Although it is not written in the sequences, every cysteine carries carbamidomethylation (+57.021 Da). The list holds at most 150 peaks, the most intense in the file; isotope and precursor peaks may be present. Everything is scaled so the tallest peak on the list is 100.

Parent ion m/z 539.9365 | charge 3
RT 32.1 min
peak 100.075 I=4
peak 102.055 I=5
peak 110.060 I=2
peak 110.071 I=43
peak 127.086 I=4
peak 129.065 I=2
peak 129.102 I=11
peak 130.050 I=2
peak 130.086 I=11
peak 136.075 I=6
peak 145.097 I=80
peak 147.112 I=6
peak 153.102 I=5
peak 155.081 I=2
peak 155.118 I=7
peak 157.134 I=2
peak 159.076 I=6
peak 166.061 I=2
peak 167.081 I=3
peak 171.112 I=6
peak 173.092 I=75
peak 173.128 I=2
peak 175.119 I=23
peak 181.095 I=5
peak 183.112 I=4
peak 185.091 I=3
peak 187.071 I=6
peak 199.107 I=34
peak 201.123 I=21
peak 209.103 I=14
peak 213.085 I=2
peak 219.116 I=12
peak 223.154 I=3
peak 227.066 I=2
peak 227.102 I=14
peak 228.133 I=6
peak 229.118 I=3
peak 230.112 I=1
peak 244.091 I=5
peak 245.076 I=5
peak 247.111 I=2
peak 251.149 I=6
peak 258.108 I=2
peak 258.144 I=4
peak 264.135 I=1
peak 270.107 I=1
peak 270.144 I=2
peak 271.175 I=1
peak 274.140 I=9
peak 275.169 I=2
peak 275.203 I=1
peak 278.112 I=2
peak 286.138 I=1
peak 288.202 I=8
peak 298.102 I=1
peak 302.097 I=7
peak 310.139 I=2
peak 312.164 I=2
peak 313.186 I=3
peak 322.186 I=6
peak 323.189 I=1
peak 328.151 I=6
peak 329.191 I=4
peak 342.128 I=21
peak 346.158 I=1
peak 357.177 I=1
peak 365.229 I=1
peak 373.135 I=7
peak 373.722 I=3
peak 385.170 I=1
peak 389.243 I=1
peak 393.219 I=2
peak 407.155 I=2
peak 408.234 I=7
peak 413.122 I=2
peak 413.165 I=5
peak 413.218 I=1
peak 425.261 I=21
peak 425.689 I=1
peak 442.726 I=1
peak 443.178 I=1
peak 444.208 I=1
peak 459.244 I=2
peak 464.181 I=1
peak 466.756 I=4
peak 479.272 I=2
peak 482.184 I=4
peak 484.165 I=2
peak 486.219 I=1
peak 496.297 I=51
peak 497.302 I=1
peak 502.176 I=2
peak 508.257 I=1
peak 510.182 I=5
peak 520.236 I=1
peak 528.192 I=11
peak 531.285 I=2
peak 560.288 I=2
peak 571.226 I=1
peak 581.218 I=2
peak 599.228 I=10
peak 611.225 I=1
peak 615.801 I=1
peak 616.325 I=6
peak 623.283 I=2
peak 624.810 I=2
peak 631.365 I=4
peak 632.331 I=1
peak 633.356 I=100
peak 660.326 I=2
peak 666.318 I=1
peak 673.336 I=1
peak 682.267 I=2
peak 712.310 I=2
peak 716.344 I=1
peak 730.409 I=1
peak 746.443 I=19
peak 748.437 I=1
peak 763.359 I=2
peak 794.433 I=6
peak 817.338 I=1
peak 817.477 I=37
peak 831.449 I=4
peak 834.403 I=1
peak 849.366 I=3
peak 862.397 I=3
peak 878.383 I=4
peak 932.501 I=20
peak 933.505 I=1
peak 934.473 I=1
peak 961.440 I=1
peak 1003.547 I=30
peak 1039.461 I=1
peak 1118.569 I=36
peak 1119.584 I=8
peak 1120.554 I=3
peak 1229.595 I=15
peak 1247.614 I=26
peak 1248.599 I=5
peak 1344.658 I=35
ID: TATPEDADAIHAHIR 0.99
Mods: none; Elemental formula: C68H108N22O24; Theoretical neutral mass: 1616.7907 Da; Matched intensity: 77%; Bond coverage: 13 of 14; Source protein: Triosephosphate isomerase (tpiA, A0AA87TG34); Neutral mass: 1616.788 Da; Order taken from the database: T1-A2
Fragment ions: 102.06 is immonium E, 110.07 is immonium H, 145.10 is a2, 155.08 is b2-H2O, 159.08 is int. DA-CO, 171.11 is int. TP-CO, 173.09 is b2, 175.12 is y1, 181.10 is int. TP-H2O, 187.07 is int. DA, 199.11 is int. TP, 209.10 is int. HA, 223.15 is int. IH-CO, 227.07 is int. ED-H2O, 227.10 is int. PE, 245.08 is int. ED, 251.15 is int. IH, 258.11 is int. ADA, 270.14 is int. ATP, 271.18 is y2-NH3, 274.14 is b3, 288.20 is y2, 302.10 is int. DAD, 310.14 is int. TPE-H2O, 322.19 is int. AIH, 323.19 is int. AIH 13C, 328.15 is int. TPE, 342.13 is int. PED, 373.14 is int. DADA, 373.72 is y6^2, 408.23 is y3-NH3, 413.17 is int. PEDA, 425.26 is y3, 443.18 is int. TPED, 459.24 is int. IHAH, 466.76 is y8^2, 479.27 is y4-NH3, 496.30 is y4, 497.30 is y4 13C, 528.19 is int. PEDAD, 599.23 is int. PEDADA, 615.80 is y11-NH3^2, 616.33 is y5-NH3, 633.36 is y5, 746.44 is y6, 817.48 is y7, 932.50 is y8, 933.51 is y8 13C, 1003.55 is y9, 1118.57 is y10, 1229.60 is y11-H2O, 1247.61 is y11, 1344.66 is y12

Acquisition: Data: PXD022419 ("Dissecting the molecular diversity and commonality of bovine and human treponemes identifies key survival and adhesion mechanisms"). Conditions of this sample: material: cell pellet. Proteins were subjected to digestion with trypsin. Instrument: Q Exactive.